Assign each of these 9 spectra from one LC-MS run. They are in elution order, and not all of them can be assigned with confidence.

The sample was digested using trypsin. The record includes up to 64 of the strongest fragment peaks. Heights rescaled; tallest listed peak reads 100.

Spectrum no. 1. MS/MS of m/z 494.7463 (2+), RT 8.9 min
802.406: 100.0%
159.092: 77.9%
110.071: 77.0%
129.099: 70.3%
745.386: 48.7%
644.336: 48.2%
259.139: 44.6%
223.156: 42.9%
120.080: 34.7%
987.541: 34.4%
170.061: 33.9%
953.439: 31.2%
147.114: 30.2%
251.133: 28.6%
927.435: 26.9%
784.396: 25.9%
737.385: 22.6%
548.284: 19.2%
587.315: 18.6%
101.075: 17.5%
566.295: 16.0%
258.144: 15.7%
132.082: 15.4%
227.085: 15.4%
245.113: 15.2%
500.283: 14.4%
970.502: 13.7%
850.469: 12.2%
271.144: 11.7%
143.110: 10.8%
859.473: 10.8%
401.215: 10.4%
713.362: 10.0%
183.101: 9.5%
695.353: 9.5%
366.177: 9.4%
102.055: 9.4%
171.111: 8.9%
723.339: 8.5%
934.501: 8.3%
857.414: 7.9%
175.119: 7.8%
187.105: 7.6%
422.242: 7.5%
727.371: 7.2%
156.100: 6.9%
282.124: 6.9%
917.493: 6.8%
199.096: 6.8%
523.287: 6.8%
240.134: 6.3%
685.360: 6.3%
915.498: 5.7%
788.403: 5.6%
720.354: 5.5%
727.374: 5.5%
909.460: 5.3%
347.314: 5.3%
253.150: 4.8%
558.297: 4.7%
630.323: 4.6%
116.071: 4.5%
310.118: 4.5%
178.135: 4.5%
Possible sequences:
- WGTGSVRPE | high, 99%
Peaks accounted for:
102.055	immonium E
159.092	immonium W
245.113	y(2)
401.215	y(3)
500.283	y(4)
587.315	y(5)
644.336	y(6)
727.374	y(7)-H2O
745.386	y(7)
784.396	y(8)-H2O
802.406	y(8)

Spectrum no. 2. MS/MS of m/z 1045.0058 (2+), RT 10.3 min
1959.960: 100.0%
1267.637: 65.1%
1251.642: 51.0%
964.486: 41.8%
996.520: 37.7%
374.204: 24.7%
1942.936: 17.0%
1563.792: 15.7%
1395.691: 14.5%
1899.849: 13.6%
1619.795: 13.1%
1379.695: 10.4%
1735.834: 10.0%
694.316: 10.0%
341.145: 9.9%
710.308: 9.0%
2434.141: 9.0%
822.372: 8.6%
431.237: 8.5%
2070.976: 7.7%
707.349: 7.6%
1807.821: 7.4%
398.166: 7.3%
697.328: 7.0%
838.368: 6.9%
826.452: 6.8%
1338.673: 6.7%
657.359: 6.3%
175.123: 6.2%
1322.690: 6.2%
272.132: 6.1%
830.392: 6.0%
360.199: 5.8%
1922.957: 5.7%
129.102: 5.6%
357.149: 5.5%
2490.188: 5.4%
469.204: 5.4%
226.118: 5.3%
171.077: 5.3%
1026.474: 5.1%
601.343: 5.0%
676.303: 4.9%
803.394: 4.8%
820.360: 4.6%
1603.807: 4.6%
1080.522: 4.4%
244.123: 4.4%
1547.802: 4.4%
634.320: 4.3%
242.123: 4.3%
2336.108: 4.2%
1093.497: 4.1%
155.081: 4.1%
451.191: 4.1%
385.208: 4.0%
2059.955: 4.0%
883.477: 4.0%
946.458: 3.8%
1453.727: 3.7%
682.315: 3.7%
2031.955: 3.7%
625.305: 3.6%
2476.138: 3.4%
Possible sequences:
- GAPGADGPAGAP(+15.99)GTP(+15.99)GPQGIAGQR | medium, 70%
- another sequence or form | very low, 30%
Peaks accounted for:
226.118	b(3)
341.145	internal PGAD
360.199	y(3)
398.166	internal PGADG
431.237	y(4)
451.191	b(6)-H2O
469.204	b(6)
601.343	y(6)
634.320	y(13)++
676.303	b(9)-H2O
694.316	b(9)
822.372	b(11)
826.452	y(8)
883.477	y(9)
996.520	y(10)
1093.497	b(14)
1267.637	y(13)
1338.673	y(14)
1395.691	y(15)
1563.792	y(17)
1735.834	y(19)
1942.936	y(22)-H2O

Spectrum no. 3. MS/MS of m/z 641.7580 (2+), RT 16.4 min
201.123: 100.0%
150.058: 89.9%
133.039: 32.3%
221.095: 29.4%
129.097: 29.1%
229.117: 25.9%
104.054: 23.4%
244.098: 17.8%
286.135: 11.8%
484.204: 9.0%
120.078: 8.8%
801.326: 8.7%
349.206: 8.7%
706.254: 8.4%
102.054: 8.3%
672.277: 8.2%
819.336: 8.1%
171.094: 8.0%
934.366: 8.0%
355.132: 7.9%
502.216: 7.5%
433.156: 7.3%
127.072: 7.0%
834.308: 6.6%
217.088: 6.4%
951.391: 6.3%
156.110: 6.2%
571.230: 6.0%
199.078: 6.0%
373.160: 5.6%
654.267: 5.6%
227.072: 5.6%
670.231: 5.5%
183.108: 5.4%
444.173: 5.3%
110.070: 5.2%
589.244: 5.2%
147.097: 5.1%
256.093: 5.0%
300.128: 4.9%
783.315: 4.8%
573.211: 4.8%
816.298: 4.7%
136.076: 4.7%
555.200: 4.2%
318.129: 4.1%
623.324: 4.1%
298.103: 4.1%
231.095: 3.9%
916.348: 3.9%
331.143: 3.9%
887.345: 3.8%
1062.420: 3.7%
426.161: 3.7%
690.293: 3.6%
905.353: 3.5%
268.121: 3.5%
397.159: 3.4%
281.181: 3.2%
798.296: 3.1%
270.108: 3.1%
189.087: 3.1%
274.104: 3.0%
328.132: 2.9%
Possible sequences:
- DIGSESTEDQAM | high, 99%
Peaks accounted for:
102.054	immonium E
104.054	immonium M
150.058	y(1)
189.087	internal ST
201.123	a(2)
221.095	y(2)
229.117	b(2)
231.095	internal TE
256.093	internal GSE-H2O
274.104	internal GSE
286.135	b(3)
318.129	internal EST
331.143	y(3)-H2O
433.156	internal STED
444.173	internal EDQA
484.204	b(5)-H2O
502.216	b(5)
571.230	b(6)-H2O
589.244	b(6)
672.277	b(7)-H2O
690.293	b(7)
801.326	b(8)-H2O
819.336	b(8)
916.348	b(9)-H2O
934.366	b(9)
1062.420	b(10)

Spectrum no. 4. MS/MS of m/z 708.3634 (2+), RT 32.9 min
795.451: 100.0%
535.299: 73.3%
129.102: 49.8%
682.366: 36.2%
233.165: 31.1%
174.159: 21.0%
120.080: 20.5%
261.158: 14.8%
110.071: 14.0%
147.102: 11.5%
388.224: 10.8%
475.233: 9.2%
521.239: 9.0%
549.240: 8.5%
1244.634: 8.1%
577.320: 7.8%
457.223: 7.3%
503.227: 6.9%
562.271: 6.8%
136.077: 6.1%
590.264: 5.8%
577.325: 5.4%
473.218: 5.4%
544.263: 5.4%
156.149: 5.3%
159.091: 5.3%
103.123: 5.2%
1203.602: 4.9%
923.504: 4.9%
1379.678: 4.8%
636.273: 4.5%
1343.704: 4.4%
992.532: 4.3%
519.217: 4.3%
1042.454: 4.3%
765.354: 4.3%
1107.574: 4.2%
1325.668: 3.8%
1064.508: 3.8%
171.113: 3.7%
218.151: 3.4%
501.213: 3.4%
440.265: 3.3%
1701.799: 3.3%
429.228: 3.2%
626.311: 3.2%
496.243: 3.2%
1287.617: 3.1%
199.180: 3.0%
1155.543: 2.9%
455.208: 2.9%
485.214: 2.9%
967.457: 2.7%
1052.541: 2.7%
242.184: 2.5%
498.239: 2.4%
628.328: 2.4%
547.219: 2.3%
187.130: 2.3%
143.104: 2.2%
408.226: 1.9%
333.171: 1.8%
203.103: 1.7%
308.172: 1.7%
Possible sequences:
- GLHDENVYNLIK picked at isotope +1 | low, 60%
- another sequence or form | low, 40%
Peaks accounted for:
110.071	immonium H
129.102	y(1)-H2O
136.077	immonium Y
171.113	b(2)
242.184	y(2)-H2O
308.172	b(3)
626.311	b(11)-NH3++
765.354	b(7)
992.532	y(8)
1042.454	b(9)
1107.574	y(9)
1155.543	b(10)
1244.634	y(10)

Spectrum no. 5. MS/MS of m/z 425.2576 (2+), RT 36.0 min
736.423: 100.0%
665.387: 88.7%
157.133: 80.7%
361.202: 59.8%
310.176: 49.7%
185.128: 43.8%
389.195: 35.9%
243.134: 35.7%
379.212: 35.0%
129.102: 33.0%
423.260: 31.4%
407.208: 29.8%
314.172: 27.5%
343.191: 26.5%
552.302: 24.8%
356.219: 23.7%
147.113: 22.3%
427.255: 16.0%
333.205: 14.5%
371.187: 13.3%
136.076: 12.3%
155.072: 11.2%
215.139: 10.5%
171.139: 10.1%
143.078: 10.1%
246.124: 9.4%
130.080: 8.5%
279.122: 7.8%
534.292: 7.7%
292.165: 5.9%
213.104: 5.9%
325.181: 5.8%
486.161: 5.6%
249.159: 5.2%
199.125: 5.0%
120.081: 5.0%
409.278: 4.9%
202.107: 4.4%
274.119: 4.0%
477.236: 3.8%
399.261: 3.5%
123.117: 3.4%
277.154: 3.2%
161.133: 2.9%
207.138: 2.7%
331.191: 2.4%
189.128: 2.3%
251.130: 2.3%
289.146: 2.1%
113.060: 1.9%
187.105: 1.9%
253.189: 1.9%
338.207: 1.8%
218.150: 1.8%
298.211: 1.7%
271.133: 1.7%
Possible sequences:
- LALELYK | low, 50%
- IALELYK | low, 50%
Peaks accounted for (top candidate):
129.102	y(1)-H2O
136.076	immonium Y
147.113	y(1)
157.133	a(2)
185.128	b(2)
215.139	internal LE-CO
243.134	internal LE
249.159	internal LY-CO
277.154	internal LY
292.165	y(2)-H2O
298.211	b(3)
310.176	y(2)
314.172	internal ALE
338.207	internal LEL-H2O
356.219	internal LEL
399.261	a(4)
423.260	y(3)
427.255	b(4)
534.292	y(4)-H2O
552.302	y(4)
665.387	y(5)
736.423	y(6)

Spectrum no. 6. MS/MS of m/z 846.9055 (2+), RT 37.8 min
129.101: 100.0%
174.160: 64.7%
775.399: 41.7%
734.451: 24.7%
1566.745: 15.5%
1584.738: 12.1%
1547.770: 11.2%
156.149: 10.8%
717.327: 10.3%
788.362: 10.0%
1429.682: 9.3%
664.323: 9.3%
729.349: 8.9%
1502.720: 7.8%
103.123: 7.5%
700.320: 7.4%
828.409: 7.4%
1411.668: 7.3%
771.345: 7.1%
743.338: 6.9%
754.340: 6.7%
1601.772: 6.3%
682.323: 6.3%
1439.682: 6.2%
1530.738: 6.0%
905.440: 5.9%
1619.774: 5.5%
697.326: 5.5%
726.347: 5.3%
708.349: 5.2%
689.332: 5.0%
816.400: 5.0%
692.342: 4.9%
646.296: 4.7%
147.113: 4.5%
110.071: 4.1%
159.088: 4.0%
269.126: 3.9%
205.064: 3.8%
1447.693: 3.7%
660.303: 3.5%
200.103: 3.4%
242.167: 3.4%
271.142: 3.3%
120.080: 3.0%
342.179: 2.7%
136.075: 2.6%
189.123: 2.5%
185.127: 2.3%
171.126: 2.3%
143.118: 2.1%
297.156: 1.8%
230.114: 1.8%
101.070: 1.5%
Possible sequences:
- GAAAANFNAP(+15.99)GSSLMGAVA | low, 40%
- GAAAANFNAPGSSLM(+15.99)GAVA | low, 40%
- another sequence or form | very low, 20%
Peaks accounted for (top candidate):
101.070	a(2)
120.080	immonium F
189.123	y(2)
200.103	b(3)
271.142	b(4)
342.179	b(5)
689.332	a(8)
717.327	b(8)
771.345	b(9)-NH3
788.362	b(9)
905.440	y(10)

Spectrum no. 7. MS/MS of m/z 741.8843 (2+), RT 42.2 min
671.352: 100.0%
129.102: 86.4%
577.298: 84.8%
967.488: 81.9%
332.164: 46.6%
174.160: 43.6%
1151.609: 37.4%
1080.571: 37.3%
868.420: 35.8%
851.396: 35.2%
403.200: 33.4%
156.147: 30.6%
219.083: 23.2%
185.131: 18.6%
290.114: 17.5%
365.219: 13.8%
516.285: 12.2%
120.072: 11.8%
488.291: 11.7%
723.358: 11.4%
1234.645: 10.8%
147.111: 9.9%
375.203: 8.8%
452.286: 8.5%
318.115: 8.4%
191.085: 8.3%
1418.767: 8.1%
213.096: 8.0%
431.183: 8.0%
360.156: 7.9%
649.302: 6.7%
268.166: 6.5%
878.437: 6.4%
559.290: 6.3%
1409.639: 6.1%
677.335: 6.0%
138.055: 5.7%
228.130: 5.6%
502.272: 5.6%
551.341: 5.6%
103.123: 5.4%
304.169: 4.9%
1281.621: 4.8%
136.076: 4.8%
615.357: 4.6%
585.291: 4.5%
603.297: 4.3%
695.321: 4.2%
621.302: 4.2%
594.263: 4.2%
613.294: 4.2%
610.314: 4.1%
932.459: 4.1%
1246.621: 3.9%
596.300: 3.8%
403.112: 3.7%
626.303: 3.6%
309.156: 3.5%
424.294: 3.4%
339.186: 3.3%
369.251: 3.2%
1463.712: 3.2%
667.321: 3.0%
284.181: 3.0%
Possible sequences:
- LAM(+15.99)ALVQYPDFAK | high, 99%
Peaks accounted for:
129.102	y(1)-H2O
136.076	immonium Y
147.111	y(1)
185.131	b(2)
268.166	b(3)-CH4SO
304.169	a(3)
332.164	b(3)
360.156	internal PDF
365.219	y(3)
375.203	a(4)
403.200	b(4)
452.286	b(5)-CH4SO
488.291	a(5)
516.285	b(5)
559.290	y(5)-H2O
577.298	y(5)
615.357	b(6)
851.396	y(7)-NH3
868.420	y(7)
967.488	y(8)
1080.571	y(9)
1151.609	y(10)
1234.645	y(11)-CH4SO
1281.621	y(11)-NH3

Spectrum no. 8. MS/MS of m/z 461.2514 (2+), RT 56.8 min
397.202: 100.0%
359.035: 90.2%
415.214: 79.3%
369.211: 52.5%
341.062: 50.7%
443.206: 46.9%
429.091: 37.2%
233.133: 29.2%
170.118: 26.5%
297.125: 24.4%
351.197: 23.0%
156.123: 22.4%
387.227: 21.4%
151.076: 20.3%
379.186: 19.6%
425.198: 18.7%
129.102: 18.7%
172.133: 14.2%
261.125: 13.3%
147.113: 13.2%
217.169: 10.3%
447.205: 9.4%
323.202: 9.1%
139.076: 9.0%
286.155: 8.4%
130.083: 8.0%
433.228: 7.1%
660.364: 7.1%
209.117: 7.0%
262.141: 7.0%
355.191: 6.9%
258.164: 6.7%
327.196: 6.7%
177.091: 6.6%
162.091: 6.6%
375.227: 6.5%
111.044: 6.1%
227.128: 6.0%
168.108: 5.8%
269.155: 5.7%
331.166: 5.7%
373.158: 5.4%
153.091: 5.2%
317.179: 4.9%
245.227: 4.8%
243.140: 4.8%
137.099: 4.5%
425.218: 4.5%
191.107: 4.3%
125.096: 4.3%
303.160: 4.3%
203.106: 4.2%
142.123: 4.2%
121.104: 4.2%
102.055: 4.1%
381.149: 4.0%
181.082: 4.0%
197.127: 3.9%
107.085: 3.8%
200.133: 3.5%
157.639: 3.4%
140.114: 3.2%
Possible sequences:
- LM(+15.99)ERLDK picked at isotope +1 | very low, 25%
- another sequence or form | medium, 75%
Peaks accounted for:
102.055	immonium E
129.102	y(1)-H2O
147.113	y(1)
197.127	b(2)-CH4SO
233.133	a(2)
261.125	b(2)
262.141	y(2)
375.227	y(3)
379.186	b(6)-NH3++
660.364	y(5)

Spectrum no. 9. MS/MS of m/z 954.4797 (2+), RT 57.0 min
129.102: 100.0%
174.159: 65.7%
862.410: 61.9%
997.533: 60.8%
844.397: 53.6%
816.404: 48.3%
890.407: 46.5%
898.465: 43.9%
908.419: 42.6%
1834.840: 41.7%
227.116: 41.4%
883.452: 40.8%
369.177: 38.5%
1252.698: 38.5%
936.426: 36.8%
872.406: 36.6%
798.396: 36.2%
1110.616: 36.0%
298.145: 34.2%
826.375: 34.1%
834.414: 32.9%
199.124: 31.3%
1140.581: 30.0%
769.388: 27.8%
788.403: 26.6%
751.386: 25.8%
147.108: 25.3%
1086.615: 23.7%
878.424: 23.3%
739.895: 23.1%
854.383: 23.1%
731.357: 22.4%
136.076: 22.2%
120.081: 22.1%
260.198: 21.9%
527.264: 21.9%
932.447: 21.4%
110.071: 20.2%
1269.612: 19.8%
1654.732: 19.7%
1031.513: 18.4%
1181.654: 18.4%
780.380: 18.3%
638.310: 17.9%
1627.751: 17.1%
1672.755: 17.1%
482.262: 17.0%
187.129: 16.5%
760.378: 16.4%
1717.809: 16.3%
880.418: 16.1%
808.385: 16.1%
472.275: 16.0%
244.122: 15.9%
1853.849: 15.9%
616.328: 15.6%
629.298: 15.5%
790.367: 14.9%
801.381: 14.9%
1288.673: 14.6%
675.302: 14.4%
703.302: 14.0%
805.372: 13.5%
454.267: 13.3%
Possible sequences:
- LEFHLEYVFNGSPDIK | fairly high, 85%
- another sequence or form | very low, 15%
Peaks accounted for:
110.071	immonium H
120.081	immonium F
129.102	y(1)-H2O
136.076	immonium Y
260.198	y(2)
454.267	y(4)-H2O
472.275	y(4)
527.264	b(4)
616.328	y(6)
638.310	b(10)-NH3++
751.386	b(6)-H2O
769.388	b(6)
872.406	b(15)-H2O++
932.447	b(7)
1031.513	b(8)